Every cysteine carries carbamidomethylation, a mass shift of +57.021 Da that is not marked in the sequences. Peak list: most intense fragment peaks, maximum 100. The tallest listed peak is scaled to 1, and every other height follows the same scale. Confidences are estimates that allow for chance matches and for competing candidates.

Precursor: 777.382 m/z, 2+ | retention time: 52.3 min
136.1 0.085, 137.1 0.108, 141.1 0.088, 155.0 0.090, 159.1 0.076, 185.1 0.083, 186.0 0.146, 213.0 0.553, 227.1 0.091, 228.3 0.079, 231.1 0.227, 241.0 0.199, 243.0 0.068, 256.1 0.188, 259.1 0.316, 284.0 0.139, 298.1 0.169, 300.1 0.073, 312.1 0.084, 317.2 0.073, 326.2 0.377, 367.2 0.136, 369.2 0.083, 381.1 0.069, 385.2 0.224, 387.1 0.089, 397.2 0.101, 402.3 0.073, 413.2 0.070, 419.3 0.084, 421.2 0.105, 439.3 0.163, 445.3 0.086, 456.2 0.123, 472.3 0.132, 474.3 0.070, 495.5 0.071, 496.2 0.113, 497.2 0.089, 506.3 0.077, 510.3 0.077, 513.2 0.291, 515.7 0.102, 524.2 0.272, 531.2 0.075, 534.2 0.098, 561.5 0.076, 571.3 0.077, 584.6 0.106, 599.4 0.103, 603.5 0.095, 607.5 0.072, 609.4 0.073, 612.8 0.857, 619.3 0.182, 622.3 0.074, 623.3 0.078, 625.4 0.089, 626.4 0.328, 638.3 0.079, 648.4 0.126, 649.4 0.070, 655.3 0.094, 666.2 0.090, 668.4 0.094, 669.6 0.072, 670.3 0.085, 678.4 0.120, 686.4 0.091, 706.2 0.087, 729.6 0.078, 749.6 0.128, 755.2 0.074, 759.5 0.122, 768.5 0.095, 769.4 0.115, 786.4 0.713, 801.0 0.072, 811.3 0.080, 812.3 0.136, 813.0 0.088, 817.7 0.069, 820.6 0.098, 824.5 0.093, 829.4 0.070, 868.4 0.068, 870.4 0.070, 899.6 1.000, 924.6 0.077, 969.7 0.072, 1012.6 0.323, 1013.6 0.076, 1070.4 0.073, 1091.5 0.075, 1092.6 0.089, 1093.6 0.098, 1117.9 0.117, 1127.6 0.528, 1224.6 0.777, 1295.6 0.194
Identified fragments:
m/z 155.0: y1 +K[Label:13C(6)15N(2)]
m/z 256.1: y2 +T
m/z 385.2: y3 +E
m/z 513.2: y4 +Q
m/z 626.4: y5 +L
m/z 786.4: y6 +C
m/z 899.6: y7 +L
m/z 1012.6: y8 +I
m/z 1127.6: y9 +D
m/z 1224.6: y10 +P
m/z 612.8: y10++
m/z 1295.6: y11 +A
m/z 648.4: y11++
m/z 259.1: b2 +EE
m/z 655.3: b6
m/z 137.1: y1-H2O
m/z 367.2: y3-H2O
m/z 496.2: y4-NH3
m/z 609.4: y5-NH3
m/z 241.0: b2-H2O
m/z 312.1: b3-H2O
m/z 524.2: b5-H2O
m/z 638.3: b6-NH3
m/z 231.1: a2
m/z 768.5: p-H2O++
m/z 1013.6: y8 isotope
Leading candidate: EEAPDILCLQETK[Label:13C(6)15N(2)] (confidence 99%)
Elemental formula: C59[13C]6H108N14[15N]2O25S
Matched intensity: 50%
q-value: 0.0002
From protein: DNA repair nuclease/redox regulator APEX1 (APEX1, P27695)
Species: Homo sapiens
Precursor neutral mass: 1552.749 Da
Order not fixed by the main ion series: none

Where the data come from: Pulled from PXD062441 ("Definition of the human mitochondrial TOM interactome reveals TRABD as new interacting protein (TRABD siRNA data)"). Organism(s): Homo sapiens. Sample conditions: strain: HEK293 Flp-In T-REx; material: whole cell lysate; medium: SILAC DMEM high glucose with 10% dialyzed FBS; time: 72 h after siRNA transfection; silac mix: TRABD siRNA versus non-targeting siRNA. Cleaved with trypsin. Instrument used: Orbitrap Ascend. Fragmentation used: HCD. The fragment scans are low resolution (about ±0.5 m/z).